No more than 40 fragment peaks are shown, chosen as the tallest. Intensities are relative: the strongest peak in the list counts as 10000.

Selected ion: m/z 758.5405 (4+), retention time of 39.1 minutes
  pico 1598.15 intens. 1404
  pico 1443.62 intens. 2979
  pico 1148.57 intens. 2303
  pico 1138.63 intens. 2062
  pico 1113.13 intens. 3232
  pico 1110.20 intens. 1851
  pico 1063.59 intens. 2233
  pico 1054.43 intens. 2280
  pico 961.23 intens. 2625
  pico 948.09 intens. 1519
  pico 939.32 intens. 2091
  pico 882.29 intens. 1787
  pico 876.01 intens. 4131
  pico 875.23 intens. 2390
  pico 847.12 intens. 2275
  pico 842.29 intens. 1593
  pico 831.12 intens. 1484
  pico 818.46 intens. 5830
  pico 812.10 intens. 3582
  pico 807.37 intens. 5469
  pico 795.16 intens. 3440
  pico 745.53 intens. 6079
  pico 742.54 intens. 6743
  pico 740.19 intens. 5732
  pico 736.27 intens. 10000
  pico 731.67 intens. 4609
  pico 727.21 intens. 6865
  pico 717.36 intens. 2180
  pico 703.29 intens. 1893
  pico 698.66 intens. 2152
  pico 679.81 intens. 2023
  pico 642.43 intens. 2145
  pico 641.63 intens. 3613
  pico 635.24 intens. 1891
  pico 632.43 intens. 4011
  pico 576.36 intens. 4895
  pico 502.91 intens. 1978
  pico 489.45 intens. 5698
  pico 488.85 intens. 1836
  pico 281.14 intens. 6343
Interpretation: QC[+57.0215]SC[+57.0215]VC[+57.0215]SGGNN[+0.9840]GGGGNNNVC[+57.0215]AVAC[+57.0215]SPGC[+57.0215]R (moderate); or QC[+57.0215]SC[+57.0215]VC[+57.0215]SGGN[+0.9840]NGGGGNNNVC[+57.0215]AVAC[+57.0215]SPGC[+57.0215]R (very low)
These differ only in where the modification sits.
Protein: Spider silk-constituting element SpiCE-NMa2A1 (SpiCE-NMa2A1, A0A8X6UPN3) | Residues: 86-114 | Taxon: Nephila pilipes | Neutral mass: 3030.133 Da
Peak identities under the best match: 489.45 -> y4 or y9^2 | 576.36 -> y5 | 635.24 -> b5 | 698.66 -> b14^2 | 727.21 -> b15^2 | 736.27 -> y6 | 795.16 -> b6 | 807.37 -> y7 | 818.46 -> y15^2 | 847.12 -> y16^2 | 875.23 -> y17^2 | 882.29 -> b7 | 939.32 -> b8 | 948.09 -> b19^2 | 961.23 -> y19^2 | 1054.43 -> b21-18^2 | 1063.59 -> b21^2 | 1110.20 -> y23-18^2 or b10 | 1113.13 -> b22^2 | 1148.57 -> b23^2

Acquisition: The specimen is from Nephila pilipes. Recorded for this sample: material: dragline silk. Protease for the digest: trypsin. Instrument = LTQ Orbitrap. MS2 resolution: low (0.5 m/z tolerance).